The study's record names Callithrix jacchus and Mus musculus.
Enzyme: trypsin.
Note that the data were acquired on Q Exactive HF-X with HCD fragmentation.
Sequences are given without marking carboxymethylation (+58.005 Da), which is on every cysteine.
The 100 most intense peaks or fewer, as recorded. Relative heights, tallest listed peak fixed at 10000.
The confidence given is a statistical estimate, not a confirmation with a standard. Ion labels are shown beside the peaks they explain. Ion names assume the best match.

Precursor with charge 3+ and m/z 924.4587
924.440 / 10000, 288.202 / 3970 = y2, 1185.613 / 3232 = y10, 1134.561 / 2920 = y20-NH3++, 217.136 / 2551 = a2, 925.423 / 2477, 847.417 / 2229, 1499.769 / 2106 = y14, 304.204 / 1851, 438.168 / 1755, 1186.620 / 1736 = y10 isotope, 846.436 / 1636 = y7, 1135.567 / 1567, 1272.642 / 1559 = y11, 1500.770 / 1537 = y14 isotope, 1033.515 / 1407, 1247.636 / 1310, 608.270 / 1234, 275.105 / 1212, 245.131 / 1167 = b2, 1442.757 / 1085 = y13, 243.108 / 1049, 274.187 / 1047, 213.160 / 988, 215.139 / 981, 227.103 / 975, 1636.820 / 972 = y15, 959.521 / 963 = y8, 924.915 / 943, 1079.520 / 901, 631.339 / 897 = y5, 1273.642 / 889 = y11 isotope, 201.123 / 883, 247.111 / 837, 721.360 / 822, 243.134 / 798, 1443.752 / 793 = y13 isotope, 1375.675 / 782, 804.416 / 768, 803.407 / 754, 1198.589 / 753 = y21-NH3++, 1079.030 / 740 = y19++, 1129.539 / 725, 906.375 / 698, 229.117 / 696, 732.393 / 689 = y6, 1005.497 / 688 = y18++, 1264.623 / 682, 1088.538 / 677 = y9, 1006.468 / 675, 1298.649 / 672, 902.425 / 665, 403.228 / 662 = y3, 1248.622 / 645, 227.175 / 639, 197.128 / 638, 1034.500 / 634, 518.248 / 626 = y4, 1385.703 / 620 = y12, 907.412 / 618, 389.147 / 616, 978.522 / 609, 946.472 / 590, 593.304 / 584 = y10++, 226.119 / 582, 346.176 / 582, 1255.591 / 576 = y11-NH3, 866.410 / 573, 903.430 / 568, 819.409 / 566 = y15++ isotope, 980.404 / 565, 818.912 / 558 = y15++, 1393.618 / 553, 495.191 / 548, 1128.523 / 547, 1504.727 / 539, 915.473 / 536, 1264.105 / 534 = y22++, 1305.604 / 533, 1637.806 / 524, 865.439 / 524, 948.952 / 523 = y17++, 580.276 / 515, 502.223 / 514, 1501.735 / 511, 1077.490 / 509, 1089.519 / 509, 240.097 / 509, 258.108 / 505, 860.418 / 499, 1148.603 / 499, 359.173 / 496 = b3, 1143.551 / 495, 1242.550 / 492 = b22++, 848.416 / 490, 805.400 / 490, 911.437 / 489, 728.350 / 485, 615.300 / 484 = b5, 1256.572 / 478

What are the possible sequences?
  LMNQQFLCVHGGLSPEINTLDDIR | 99%

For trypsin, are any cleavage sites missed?
No missed sites.